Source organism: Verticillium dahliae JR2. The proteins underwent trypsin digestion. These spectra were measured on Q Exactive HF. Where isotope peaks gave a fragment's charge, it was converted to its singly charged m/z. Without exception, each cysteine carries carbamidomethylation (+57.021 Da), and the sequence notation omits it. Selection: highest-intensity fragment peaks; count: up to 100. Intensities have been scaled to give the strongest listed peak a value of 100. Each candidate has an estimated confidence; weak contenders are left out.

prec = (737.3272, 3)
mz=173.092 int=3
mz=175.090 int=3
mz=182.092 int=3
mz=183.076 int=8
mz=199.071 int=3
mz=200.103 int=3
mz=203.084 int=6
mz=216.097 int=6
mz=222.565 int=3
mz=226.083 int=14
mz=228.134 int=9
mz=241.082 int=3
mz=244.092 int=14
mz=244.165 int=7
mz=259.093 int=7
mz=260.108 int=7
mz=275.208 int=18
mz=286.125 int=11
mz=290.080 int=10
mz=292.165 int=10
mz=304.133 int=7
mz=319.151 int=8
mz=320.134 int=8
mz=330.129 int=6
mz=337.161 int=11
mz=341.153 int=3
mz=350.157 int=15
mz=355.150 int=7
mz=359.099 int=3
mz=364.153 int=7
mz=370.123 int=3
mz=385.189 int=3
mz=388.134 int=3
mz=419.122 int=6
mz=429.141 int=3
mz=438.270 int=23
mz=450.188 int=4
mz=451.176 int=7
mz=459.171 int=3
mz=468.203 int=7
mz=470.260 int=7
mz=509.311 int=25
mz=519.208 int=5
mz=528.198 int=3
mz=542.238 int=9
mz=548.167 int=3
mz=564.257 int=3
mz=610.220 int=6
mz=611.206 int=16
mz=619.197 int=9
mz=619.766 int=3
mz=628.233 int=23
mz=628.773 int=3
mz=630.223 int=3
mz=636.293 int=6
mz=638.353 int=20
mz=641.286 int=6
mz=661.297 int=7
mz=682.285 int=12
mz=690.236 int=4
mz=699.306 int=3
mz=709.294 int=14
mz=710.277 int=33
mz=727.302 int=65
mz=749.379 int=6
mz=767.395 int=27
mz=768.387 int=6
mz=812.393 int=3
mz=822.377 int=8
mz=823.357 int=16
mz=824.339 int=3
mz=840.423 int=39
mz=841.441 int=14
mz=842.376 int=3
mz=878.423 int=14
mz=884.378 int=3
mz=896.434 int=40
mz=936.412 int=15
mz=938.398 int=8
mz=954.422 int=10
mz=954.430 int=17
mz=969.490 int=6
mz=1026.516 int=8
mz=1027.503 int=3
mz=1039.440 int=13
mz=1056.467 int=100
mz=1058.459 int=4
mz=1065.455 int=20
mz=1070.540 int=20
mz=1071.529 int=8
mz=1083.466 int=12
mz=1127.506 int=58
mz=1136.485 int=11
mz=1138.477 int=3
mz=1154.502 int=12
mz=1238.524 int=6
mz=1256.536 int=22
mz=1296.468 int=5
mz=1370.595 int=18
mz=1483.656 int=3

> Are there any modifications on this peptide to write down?
No modifications to list.

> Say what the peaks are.
275.208 -> y2 | 438.270 -> y3 | 509.311 -> y4 | 638.353 -> y5 | 767.395 -> y6 | 896.434 -> y7 | 1056.467 -> y8 | 1127.506 -> y9 | 564.257 -> y9^2+ | 1256.536 -> y10 | 628.773 -> y10^2+ | 1370.595 -> y11 | 1483.656 -> y12 | 200.103 -> b2 | 337.161 -> b3 | 468.203 -> b4 | 628.233 -> b5 | 727.302 -> b6 | 364.153 -> b6^2+ | 954.430 -> b8 | 1083.466 -> b9 | 542.238 -> b9^2+ | 1154.502 -> b10 | 749.379 -> y6-H2O | 878.423 -> y7-H2O | 1039.440 -> y8-NH3 | 1238.524 -> y10-H2O | 619.766 -> y10-H2O^2+ | 182.092 -> b2-H2O | 183.076 -> b2-NH3 | 319.151 -> b3-H2O | 320.134 -> b3-NH3 | 450.188 -> b4-H2O | 451.176 -> b4-NH3 | 610.220 -> b5-H2O | 611.206 -> b5-NH3 | 709.294 -> b6-H2O | 710.277 -> b6-NH3 | 355.150 -> b6-H2O^2+ | 822.377 -> b7-H2O | 823.357 -> b7-NH3 | 936.412 -> b8-H2O | 1065.455 -> b9-H2O | 1136.485 -> b10-H2O | 699.306 -> a6 | 216.097 -> internal NE-CO | 226.083 -> internal NE-H2O | 228.134 -> internal LN | 241.082 -> internal EE-H2O | 244.092 -> internal NE | 259.093 -> internal EE | 260.108 -> internal CV | 290.080 -> internal CE | 292.165 -> internal YK | 330.129 -> internal EEA | 370.123 -> internal EEE-H2O | 388.134 -> internal EEE | 419.122 -> internal CEE | 459.171 -> internal EEEA | 548.167 -> internal CEEE

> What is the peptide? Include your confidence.
QAHMCVLNEACEEEAYKK
Conf.: high, 99%
Close rivals: n/a